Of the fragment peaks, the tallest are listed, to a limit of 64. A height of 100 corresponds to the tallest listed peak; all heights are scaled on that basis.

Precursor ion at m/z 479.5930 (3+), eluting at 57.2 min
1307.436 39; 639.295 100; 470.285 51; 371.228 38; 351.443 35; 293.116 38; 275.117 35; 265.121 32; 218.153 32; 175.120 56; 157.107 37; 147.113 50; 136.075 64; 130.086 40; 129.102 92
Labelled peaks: y1-H2O (129.10); y1-NH3 (130.09); Y immonium (136.08); y1 (147.11); y2 (218.15); int(YE-CO) (265.12); int(YE) (293.12); b3 (371.23); y5 (639.30)
Proposed sequence: KEIVQSIYEEAK
Certainty: highly likely, 90%
Elemental formula: C64H105N15O22
Share of listed intensity explained: 66%
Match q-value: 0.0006
Species: Streptococcus pneumoniae
Precursor neutral mass: 1435.757 Da
Order not shown by the fragments: K1-I3, V4-I7, Y8-E10

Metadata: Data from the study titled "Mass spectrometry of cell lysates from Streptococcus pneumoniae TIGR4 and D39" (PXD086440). Organisms in this study: Streptococcus pneumoniae TIGR4 and Streptococcus pneumoniae D39. Sample details: strain: TIGR4; genotype: wild type; material: cell lysate; extract: size-exclusion fractions 4-5, >10 kDa, SDS-PAGE band. Proteins were subjected to digestion with trypsin. The mass spectrometer was Q Exactive HF.